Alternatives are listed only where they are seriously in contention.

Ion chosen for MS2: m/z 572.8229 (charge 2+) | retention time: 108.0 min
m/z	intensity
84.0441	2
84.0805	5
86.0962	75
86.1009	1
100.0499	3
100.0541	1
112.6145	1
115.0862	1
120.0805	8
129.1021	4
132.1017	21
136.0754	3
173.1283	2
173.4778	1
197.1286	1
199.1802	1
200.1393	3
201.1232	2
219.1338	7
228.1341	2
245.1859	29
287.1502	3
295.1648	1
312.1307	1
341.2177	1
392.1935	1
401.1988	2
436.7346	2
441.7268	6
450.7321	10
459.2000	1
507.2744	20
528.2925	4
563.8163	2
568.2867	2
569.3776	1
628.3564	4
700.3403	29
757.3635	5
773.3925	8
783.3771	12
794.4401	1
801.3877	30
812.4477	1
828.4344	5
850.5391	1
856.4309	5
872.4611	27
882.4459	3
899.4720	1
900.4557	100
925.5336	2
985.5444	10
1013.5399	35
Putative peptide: (pyro)-QLFRGDTVLL
Posterior probability: 0.99
Other candidates: none found
Modified residues: cyclisation to pyroglutamate on the N-terminus | Monoisotopic mass: 1143.6288 Da | Cleavages seen: 5 of 9 | Precursor neutral mass: 1143.631 Da
Explained peaks: 84.0441 = a1, 86.0962 = imm. L/I, 120.0805 = imm. F, 132.1017 = y1, 173.1283 = TV-CO internal, 197.1286 = a2, 201.1232 = TV internal, 245.1859 = y2, 392.1935 = b7-H2O++, 401.1988 = b7++, 441.7268 = b8-H2O++, 450.7321 = b8++, 507.2744 = b9++, 528.2925 = b4, 563.8163 = precursor-H2O++, 568.2867 = b5-NH3, 700.3403 = b6, 773.3925 = a7, 783.3771 = b7-H2O, 801.3877 = b7, 872.4611 = a8, 882.4459 = b8-H2O, 900.4557 = b8, 985.5444 = a9, 1013.5399 = b9

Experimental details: The specimen is from Homo sapiens. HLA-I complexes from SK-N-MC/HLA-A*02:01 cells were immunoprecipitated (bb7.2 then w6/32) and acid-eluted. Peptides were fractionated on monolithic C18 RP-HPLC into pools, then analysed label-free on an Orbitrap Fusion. Sample conditions: run type: fraction series; strain: SK-N-MC expressing HLA-A*02:01; material: cells; health: Ewing sarcoma; treatment: interferon gamma; dose: 100 IU/mL; time: 24 h; extract: HLA class I peptides (bb7.2 immunoprecipitation); fraction: 8. Proteolytic digestion was not part of the sample preparation. Data were collected with HCD fragmentation on Orbitrap Fusion.